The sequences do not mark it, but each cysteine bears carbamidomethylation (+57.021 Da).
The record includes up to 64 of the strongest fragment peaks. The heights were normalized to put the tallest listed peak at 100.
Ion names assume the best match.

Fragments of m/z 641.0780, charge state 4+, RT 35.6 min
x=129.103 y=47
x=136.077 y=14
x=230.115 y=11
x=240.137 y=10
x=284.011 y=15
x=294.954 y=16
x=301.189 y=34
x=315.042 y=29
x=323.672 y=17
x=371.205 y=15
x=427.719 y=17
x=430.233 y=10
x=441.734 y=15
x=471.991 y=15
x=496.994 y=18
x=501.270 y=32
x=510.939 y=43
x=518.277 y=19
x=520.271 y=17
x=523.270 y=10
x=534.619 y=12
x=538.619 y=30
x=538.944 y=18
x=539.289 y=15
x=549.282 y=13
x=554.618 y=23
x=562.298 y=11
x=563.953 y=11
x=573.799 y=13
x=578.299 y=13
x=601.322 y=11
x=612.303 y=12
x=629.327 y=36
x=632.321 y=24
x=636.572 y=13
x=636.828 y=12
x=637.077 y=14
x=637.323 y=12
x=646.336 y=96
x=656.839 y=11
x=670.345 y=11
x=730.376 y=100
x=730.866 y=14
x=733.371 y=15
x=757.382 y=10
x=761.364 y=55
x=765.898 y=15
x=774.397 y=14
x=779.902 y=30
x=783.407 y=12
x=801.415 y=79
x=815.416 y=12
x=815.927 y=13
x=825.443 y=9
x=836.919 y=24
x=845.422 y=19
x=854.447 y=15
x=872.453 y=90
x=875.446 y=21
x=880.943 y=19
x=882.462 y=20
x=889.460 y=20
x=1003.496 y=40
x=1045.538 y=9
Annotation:
y3: 301.189
y4: 430.233
y5: 501.270
y6: 629.327
y7: 730.376
y8: 801.415
y9: 872.453
y10: 1003.496
y16++: 836.919
b3: 371.205
b4: 518.277
b5: 632.321
b6: 761.364
b7: 889.460
b10++: 601.322
b13++: 779.902
b13+++: 520.271
b14++: 845.422
b14+++: 563.953
b15++: 880.943
y1-H2O: 129.103
y6-NH3: 612.303
y8-H2O: 783.407
y9-H2O: 854.447
b11-H2O++: 656.839
a6: 733.371
p-H2O++++: 636.572
internal TQ: 230.115
internal PSKEEV: 670.345
p-H2O++++ isotope: 636.828
p-H2O++++ 2nd isotope: 637.077
p-H2O++++ 3rd isotope: 637.323
Best candidate: RDVFNEKPSKEEVMAATQAEGPK [high, 99%]
Theoretical neutral mass: 2560.2592 Da; Bonds covered: 14 of 22; Protein match: Peptidylprolyl isomerase domain and WD repeat-containing protein 1 (PPWD1, Q96BP3); Residues: 466-488; Observed mass: 2560.283 Da

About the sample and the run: The biological material was derived from Homo sapiens. Fragmentation type: HCD.